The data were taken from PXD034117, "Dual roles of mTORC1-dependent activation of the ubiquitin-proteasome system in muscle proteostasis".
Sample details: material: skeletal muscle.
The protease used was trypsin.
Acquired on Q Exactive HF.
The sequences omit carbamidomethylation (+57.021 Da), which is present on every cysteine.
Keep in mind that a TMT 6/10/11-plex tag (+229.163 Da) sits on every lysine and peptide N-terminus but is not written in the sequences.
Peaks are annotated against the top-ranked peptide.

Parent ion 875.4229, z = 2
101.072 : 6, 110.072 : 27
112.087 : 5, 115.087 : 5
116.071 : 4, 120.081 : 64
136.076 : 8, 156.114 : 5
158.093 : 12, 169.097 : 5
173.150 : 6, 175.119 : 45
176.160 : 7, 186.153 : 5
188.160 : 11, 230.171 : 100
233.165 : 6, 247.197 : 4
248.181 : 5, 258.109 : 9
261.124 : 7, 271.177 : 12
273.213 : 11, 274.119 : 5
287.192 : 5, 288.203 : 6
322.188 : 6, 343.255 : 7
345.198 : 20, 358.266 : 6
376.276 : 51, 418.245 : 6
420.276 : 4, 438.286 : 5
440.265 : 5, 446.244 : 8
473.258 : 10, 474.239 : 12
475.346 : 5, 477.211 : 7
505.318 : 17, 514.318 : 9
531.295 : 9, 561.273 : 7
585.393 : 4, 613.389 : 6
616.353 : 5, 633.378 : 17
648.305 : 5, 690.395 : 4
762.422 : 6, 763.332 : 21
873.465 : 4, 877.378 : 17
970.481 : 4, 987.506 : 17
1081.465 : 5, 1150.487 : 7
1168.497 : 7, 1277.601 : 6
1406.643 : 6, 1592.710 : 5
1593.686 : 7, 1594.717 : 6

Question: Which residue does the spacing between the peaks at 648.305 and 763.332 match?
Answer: The spacing of 115.027 matches aspartate (D), whose residue mass is 115.027.

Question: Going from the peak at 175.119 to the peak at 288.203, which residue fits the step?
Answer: The interval measures 113.084 and matches leucine or isoleucine (L/I), residue mass 113.084.

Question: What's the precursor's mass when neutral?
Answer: Applying (m/z − 1.00728) × 2 yields 1748.831 Da.

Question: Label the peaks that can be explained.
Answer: 175.12: y1, 288.20: y2, 873.47: y7, 987.51: y8, 345.20: b1, 474.24: b2, 561.27: b3, 648.31: b4, 763.33: b5, 877.38: b6, 1081.47: b8, 1168.50: b9, 158.09: y1-17, 271.18: y2-17, 418.25: y3-17, 970.48: y8-17, 1150.49: b9-18, 446.24: a2, 112.09: imm(R-17), 120.08: imm(F), 230.17: intact tag

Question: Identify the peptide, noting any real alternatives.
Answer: DESSDNFGSFFLR
Probability: 99%
Could also be: -

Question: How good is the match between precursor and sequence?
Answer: Error in ppm: +5.9 (calculated m/z 875.4177).

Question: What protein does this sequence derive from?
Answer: Leucine-rich PPR motif-containing protein, mitochondrial (Lrpprc, Q6PB66), residues 365 to 377.

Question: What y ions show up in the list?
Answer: y1, y2, y7 and y8.

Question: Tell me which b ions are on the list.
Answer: b1, b2, b3, b4, b5, b6, b8 and b9.